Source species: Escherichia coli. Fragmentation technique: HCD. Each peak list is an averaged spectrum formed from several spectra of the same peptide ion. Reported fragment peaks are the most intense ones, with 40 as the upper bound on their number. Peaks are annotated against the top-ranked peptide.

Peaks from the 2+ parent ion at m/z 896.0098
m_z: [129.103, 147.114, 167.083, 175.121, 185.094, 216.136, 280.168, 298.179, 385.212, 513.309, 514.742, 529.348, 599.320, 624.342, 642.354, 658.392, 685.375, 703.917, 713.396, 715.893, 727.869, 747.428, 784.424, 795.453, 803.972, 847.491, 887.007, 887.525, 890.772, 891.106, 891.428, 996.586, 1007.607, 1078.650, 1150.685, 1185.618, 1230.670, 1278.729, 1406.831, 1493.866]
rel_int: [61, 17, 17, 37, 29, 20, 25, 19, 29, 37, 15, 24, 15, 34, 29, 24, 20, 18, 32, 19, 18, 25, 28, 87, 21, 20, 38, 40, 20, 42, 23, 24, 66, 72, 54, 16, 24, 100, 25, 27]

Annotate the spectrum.
1278.729 [y12] | 795.453 [y7] | 1078.650 [y10] | 1007.607 [y9] | 887.007 [parent-H2O^2] | 513.309 [b5] | 175.121 [y1] | 624.342 [b6-H2O] | 713.396 [b7] | 385.212 [b4] | 185.094 [b2] | 642.354 [b6] | 784.424 [b8] | 1493.866 [y14] | 747.428 [y14^2] | 1406.831 [y13] | 280.168 [b3-H2O] | 529.348 [y5] | 658.392 [y6] | 996.586 [b10] | 803.972 [y15^2] | 216.136 [SK internal] | 847.491 [y16^2] | 298.179 [b3] | 703.917 [y13^2] | 167.083 [b2-H2O]

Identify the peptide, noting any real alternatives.
PSLSKEAALVHEALVAR
Confidence in the match: 0.99

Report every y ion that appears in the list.
y1, y5, y6, y7, y9, y10, y12, y13, y14, y15 and y16.

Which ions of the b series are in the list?
b2, b3, b4, b5, b6, b7, b8 and b10.